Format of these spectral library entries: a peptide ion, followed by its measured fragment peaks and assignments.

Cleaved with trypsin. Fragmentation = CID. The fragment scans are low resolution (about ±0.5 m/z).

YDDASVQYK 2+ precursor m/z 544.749
207.2; 21 / 233.2; 134 / 234.1; 18 / 251.2; 130 <a2> / 279.2; 251 <b2> / 280.2; 25 /
292.3; 20 <y2-18> / 302.2; 32 / 305.3; 18 / 310.3; 130 <y2> / 311.3; 26 / 333.3; 18 /
376.0; 23 / 377.2; 22 / 392.4; 19 / 394.2; 234 <b3> / 395.3; 29 <b3 iso1> / 399.3; 20 /
411.4; 21 / 419.3; 119 / 420.3; 127 <y3-18> / 421.3; 117 / 422.3; 21 / 454.2; 19 /
460.3; 20 / 462.2; 26 / 463.2; 25 / 464.3; 45 / 465.2; 119 <b4> / 466.3; 40 <b4 iso1> /
469.9; 18 / 562.3; 20 / 588.4; 19 / 606.4; 18 / 615.3; 25 / 623.3; 29 /
624.4; 659 <y5> / 625.4; 174 <y5 iso1> / 633.3; 35 <b6-18> / 636.3; 26 / 651.3; 30 <b6> / 652.4; 23 /
660.5; 22 / 677.2; 19 / 695.4; 255 <y6> / 696.5; 91 <y6 iso1> / 708.7; 27 / 725.4; 21 /
747.6; 27 / 761.4; 25 <b7-18> / 779.4; 36 <b7> / 792.5; 48 <y7-18> / 793.5; 28 / 810.4; 999 <y7> /
811.6; 343 <y7 iso1> / 839.4; 47 / 840.5; 25 / 861.5; 31 / 907.5; 22 <y8-18> / 924.4; 26 <b8-18> /
925.5; 207 <y8> / 926.4; 79 <y8 iso1> / 935.5; 26 / 942.4; 24 <b8>
Confidence in the match: firm, 99%

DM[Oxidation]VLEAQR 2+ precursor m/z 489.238
175.1; 93 <y1> / 182.0; 155 / 190.1; 28 / 199.1; 40 / 219.1; 25 / 242.2; 38 /
244.2; 24 / 245.4; 29 / 246.1; 80 / 247.2; 34 / 258.2; 23 / 262.4; 56 /
263.1; 420 <b2> / 264.1; 37 / 288.2; 44 / 298.2; 32 / 303.2; 65 <y2> / 305.2; 127 /
316.2; 34 / 327.2; 28 / 331.2; 28 / 332.2; 34 / 334.3; 40 <a3> / 339.2; 28 /
340.3; 24 / 344.1; 87 <b3-18> / 350.2; 41 / 357.2; 33 <y3-17> / 359.3; 92 / 360.3; 27 /
362.2; 570 <b3> / 363.2; 46 <b3 iso1> / 365.4; 29 / 400.0; 42 / 404.3; 28 / 503.2; 634 <y4> /
504.2; 110 <y4 iso1> / 520.1; 25 / 522.3; 55 / 530.3; 135 / 545.3; 38 / 574.3; 28 /
586.4; 35 / 598.3; 22 <y5-18> / 599.3; 25 <y5-17> / 602.3; 40 / 603.2; 25 / 604.2; 113 <b5> /
605.2; 28 <b5 iso1> / 616.4; 999 <y5> / 617.3; 203 <y5 iso1> / 629.4; 87 / 632.0; 38 / 675.3; 42 <b6> /
697.4; 26 <y6-18> / 698.4; 23 / 715.5; 842 <y6> / 716.5; 192 <y6 iso1> / 721.4; 50 / 725.4; 29 /
737.3; 41 / 803.3; 43 <b7> / 830.5; 44 / 831.3; 32
Confidence in the match: firm, 99%

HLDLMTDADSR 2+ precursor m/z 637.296
223.2; 110 <a2> / 243.1; 33 / 251.2; 233 <b2> / 252.3; 35 / 262.2; 388 <y2> / 263.3; 43 /
276.2; 34 / 304.2; 35 / 348.2; 156 <b3-18> / 349.3; 32 / 366.2; 102 <b3> / 377.3; 31 <y3> /
400.5; 32 / 448.2; 187 <y4> / 449.3; 28 <y4 iso1> / 451.3; 37 <a4> / 456.3; 39 / 479.3; 134 <b4> /
480.3; 28 <b4 iso1> / 497.4; 42 / 546.3; 27 <y5-17> / 563.2; 51 <y5> / 664.3; 248 <y6> / 665.3; 59 <y6 iso1> /
669.0; 29 / 686.3; 36 / 711.4; 44 <b6> / 769.5; 32 / 788.6; 35 / 789.6; 48 /
790.5; 62 / 791.6; 49 / 795.3; 290 <y7> / 796.4; 85 <y7 iso1> / 799.4; 108 / 800.4; 44 /
805.1; 38 / 808.3; 29 <b7-18> / 824.8; 203 / 825.6; 76 / 826.4; 162 <b7> / 827.4; 60 <b7 iso1> /
833.7; 32 / 859.5; 36 / 870.5; 49 / 897.4; 37 <b8> / 902.5; 33 / 908.4; 306 <y8> /
909.5; 74 <y8 iso1> / 927.5; 29 / 943.6; 27 / 957.5; 68 / 958.5; 77 / 994.5; 70 <b9-18> /
1005.4; 33 <y9-18> / 1006.4; 45 <y9-17> / 1012.4; 567 <b9> / 1013.4; 215 <b9 iso1> / 1015.6; 37 / 1023.4; 999 <y9> /
1024.4; 337 <y9 iso1> / 1073.6; 31 / 1136.5; 202 <y10> / 1137.5; 87 <y10 iso1>
Confidence in the match: firm, 99%

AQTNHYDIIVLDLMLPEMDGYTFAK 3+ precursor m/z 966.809
578.4; 22 <b10(2+)> / 579.8; 49 <y10(2+)> / 635.0; 24 <b11(2+)> / 636.1; 22 / 642.9; 30 / 686.4; 24 <y6> /
687.4; 20 / 691.7; 22 / 692.6; 237 <b12(2+)> / 693.4; 30 / 699.6; 52 / 700.6; 21 /
708.5; 64 / 726.6; 32 / 735.1; 48 / 740.1; 45 / 749.1; 287 <b13(2+)> / 750.1; 56 /
756.6; 34 / 758.0; 134 / 759.0; 26 / 765.1; 125 / 765.9; 23 / 783.2; 28 /
792.3; 23 / 796.7; 22 / 800.7; 70 / 801.4; 30 <y7> / 805.7; 146 <b14-18(2+)> / 806.5; 48 /
814.7; 652 <b14(2+)> / 815.5; 140 / 821.3; 43 / 822.1; 38 / 835.8; 24 / 1049.7; 38 <b18(2+)> /
1056.4; 31 <b9> / 1107.6; 51 / 1140.4; 40 / 1141.5; 22 / 1155.6; 25 <b10> / 1158.5; 999 <y10> /
1159.5; 582 <y10 iso1> / 1160.5; 167 / 1161.6; 32 / 1167.2; 27 / 1190.3; 37 / 1191.4; 44 /
1217.0; 61 <b21(2+)> / 1217.8; 134 / 1267.9; 83 <b22(2+)> / 1268.6; 46 <b11> / 1271.6; 120 <y11> / 1272.6; 73 <y11 iso1> /
1273.5; 20 / 1341.4; 43 / 1342.3; 40 / 1367.9; 21 / 1377.0; 82 <b24(2+)> / 1377.8; 39 /
1402.6; 40 <y12> / 1403.7; 26 <y12 iso1> / 1627.9; 22 <b14> / 1742.0; 20
Confidence in the match: firm, 99%

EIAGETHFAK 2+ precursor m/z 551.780
197.1; 99 / 215.2; 237 <a2> / 218.2; 106 <y2> / 225.2; 65 <b2-18> / 243.2; 88 <b2> / 258.2; 150 /
285.3; 85 / 296.2; 149 <b3-18> / 330.2; 85 / 335.3; 71 / 347.3; 57 <y3-18> / 348.3; 119 <y3-17> /
353.4; 86 / 357.6; 81 / 365.4; 364 <y3> / 366.5; 82 <y3 iso1> / 377.4; 57 / 386.3; 122 /
393.3; 73 / 395.4; 565 <y7(2+)> / 401.3; 132 / 406.4; 273 / 421.9; 292 / 458.4; 67 /
459.5; 177 / 462.6; 60 / 470.7; 88 / 562.2; 185 / 573.4; 57 <a6> / 583.3; 70 <b6-18> /
603.4; 841 <y5> / 604.4; 227 <y5 iso1> / 637.3; 263 / 638.4; 96 / 643.4; 81 / 689.5; 61 /
691.3; 79 / 692.3; 82 / 702.3; 99 / 714.4; 114 <y6-18> / 716.5; 104 / 720.4; 199 <b7-18> /
721.4; 57 <b7-18 iso1> / 732.4; 267 <y6> / 733.4; 86 <y6 iso1> / 736.4; 91 / 738.4; 82 <b7> / 747.5; 99 /
771.3; 82 / 789.4; 618 <y7> / 790.4; 251 <y7 iso1> / 818.5; 138 / 819.5; 75 / 837.5; 61 /
860.5; 999 <y8> / 861.5; 373 <y8 iso1> / 867.5; 184 <b8-18> / 868.4; 92 <b8-18 iso1> / 937.4; 67 / 938.5; 343 <b9-18> /
939.5; 124 <b9-18 iso1> / 954.6; 63 / 955.5; 65 <y9-18> / 956.5; 152 <b9>
Confidence in the match: firm, 99%